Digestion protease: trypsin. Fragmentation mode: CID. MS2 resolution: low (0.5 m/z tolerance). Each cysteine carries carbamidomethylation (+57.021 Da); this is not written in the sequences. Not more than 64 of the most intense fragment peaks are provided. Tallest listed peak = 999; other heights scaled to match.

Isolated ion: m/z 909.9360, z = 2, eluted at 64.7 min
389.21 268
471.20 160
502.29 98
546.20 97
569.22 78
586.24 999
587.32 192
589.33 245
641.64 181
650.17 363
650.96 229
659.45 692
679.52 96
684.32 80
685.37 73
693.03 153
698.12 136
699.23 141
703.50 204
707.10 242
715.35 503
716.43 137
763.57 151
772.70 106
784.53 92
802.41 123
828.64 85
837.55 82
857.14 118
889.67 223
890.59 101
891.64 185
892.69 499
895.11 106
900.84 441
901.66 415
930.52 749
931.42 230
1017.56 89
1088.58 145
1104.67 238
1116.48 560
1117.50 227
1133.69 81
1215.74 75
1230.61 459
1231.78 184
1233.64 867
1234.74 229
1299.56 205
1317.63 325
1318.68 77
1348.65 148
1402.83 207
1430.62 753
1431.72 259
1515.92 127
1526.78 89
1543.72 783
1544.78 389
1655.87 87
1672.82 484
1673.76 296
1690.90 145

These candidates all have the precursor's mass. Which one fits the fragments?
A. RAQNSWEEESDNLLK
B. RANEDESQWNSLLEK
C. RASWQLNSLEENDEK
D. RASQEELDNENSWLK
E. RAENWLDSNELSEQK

Answer: B, RANEDESQWNSLLEK.

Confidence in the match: 99%
Peaks accounted for: 389.21 y3 | 502.29 y4 | 589.33 y5 | 703.50 y6 | 1017.56 y8 | 1104.67 y9 | 1233.64 y10 | 1348.65 y11 | 471.20 b4 | 586.24 b5 | 715.35 b6 | 802.41 b7 | 930.52 b8 | 1116.48 b9 | 1230.61 b10 | 1317.63 b11 | 659.45 b11²⁺ | 1430.62 b12 | 1543.72 b13 | 1672.82 b14 | 1215.74 y10-H2O | 569.22 b5-NH3 | 1299.56 b11-H2O | 1526.78 b13-NH3 | 900.84 precursor-H2O²⁺ | 587.32 b5 iso1 | 716.43 b6 iso1 | 931.42 b8 iso1 | 1117.50 b9 iso1 | 1231.78 b10 iso1 | 1234.74 y10 iso1 | 1318.68 b11 iso1 | 1431.72 b12 iso1 | 1544.78 b13 iso1 | 1673.76 b14 iso1